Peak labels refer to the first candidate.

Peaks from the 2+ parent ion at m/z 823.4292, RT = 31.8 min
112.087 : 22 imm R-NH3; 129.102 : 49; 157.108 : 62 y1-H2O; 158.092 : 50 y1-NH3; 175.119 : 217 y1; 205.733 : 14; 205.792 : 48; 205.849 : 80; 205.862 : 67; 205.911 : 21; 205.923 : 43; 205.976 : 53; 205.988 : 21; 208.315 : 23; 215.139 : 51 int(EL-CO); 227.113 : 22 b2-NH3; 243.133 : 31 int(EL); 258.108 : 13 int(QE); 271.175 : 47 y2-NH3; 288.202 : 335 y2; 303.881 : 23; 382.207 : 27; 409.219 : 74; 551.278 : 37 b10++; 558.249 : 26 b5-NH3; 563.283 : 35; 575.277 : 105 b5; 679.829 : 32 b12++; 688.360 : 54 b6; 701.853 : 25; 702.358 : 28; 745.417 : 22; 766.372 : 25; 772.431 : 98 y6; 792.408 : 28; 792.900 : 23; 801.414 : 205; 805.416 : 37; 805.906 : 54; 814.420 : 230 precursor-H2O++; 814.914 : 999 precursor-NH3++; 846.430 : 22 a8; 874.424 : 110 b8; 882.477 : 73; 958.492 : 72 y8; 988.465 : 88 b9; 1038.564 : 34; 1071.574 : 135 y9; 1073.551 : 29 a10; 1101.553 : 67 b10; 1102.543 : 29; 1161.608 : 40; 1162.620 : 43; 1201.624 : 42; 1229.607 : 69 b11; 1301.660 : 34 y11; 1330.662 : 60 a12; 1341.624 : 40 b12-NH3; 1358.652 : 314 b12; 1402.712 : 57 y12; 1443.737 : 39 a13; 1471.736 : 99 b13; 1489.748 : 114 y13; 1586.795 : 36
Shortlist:
1) RSTTELGENLQELR	very high
Modified residues: none
Chemical formula: C67H116N22O26
Monoisotopic mass: 1644.8431 Da
Mass error: +0.4 ppm
Share of listed intensity explained: 74%
Bonds covered: 11 of 13
From protein: Utrophin (UTRN, P46939)
Location: 2110-2123
Taxon: Homo sapiens
Observed mass: 1644.844 Da
Residues the ladder does not order: T4-E5, G7-E8

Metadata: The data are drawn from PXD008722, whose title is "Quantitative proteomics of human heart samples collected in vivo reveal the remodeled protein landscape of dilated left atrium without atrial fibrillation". Sample organism: Homo sapiens. Tissue homogenized, TCA precipitated, reduced/alkylated, Lys-C/trypsin in-solution digest, C18 SepPak desalting, high-pH reversed-phase prefractionation into 12 fractions; nano-LC C18 1 h gradient, Q Exactive HF, positive ESI, data-dependent Top12 HCD. Sample conditions: material: right atrium biopsy; clinical group: mitral valve regurgitation; fraction: 11. Proteins were cut into peptides with trypsin. Fragmentation was carried out by HCD.